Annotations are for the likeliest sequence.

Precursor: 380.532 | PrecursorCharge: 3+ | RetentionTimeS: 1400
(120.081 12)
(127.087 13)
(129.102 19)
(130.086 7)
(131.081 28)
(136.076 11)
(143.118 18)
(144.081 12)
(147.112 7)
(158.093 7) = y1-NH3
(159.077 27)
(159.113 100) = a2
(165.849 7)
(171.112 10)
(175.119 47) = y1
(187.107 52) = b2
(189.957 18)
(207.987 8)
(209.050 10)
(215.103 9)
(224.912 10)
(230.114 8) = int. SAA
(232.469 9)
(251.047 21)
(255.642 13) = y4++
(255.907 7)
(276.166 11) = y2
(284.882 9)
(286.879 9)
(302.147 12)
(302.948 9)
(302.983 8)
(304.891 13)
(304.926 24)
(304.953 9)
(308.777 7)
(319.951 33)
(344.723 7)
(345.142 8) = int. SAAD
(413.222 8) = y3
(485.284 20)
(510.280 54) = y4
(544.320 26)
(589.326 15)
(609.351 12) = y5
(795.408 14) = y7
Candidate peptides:
* SVSAADVPHTR - 0.99
Molecular formula: C47H78N16O17
Calculated monoisotopic mass: 1138.5731 Da
Backbone bonds with an ion: 7 of 10
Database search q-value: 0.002
Source protein: Lankamycin synthase (PTSG_07899, F2UGN1)
Protein positions: 2150-2160
Measured neutral mass: 1138.574 Da

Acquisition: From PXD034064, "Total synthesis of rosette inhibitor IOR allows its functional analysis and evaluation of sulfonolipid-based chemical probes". Protein cleavage by trypsin.